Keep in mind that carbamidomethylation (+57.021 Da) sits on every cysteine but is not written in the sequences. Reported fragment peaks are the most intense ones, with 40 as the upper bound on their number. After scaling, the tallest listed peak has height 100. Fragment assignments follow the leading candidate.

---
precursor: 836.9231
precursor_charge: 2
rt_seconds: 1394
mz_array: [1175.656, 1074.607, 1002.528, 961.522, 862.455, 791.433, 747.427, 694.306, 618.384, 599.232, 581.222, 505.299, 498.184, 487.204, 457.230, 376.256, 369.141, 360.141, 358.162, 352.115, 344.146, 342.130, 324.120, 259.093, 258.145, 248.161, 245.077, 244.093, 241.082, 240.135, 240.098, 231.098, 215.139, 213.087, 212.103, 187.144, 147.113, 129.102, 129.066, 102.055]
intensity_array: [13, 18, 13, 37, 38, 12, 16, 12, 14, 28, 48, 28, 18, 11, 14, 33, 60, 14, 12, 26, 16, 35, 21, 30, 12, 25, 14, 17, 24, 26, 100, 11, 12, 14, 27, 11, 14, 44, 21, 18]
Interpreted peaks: [(147.113, "y1 +K"), (248.161, "y2 +T"), (376.256, "y3 +K"), (505.299, "y4 +E"), (618.384, "y5 +I"), (747.427, "y6 +E"), (862.455, "y7 +D"), (961.522, "y8 +V"), (1074.607, "y9 +L"), (1175.656, "y10 +T"), (240.098, "b2 +(pyro)-QQ"), (369.141, "b3 +E"), (498.184, "b4 +E"), (599.232, "b5 +T"), (129.102, "y1-18"), (352.115, "b3-17"), (581.222, "b5-18"), (694.306, "b6-18"), (212.103, "a2"), (187.144, "TL-28 internal"), (213.087, "ET-18 internal"), (215.139, "TL internal"), (231.098, "ET internal"), (240.135, "EK-18 internal"), (241.082, "EE-18 internal"), (245.077, "DE internal"), (258.145, "EK internal"), (259.093, "EE internal"), (342.130, "EET-18 internal"), (344.146, "VDE internal"), (358.162, "DEI internal"), (360.141, "EET internal"), (457.230, "LVDE internal"), (487.204, "DEIE internal"), (102.055, "Imm-E")]
Putative IDs:
- (pyro)-QQEETLVDEIEKTK 99%
Formula: C71H117N17O29
Explained intensity: 91%
Backbone bonds with an ion: 12 of 13
Protein match: Structural maintenance of chromosomes protein 1B (SMC1B, Q8NDV3)
Residues: 454-467
Taxon: Homo sapiens
Stretches of unproven order: Q1-Q2

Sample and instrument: Organism of origin: Homo sapiens. Sample conditions: clinical group: histologically normal; time: fetal; material: ovary; extract: basic reversed-phase peptide fractionation; method: basic reversed-phase fractionation, LTQ Orbitrap Velos; fraction: 11. Proteolysis: trypsin. Which fragmentation method? HCD.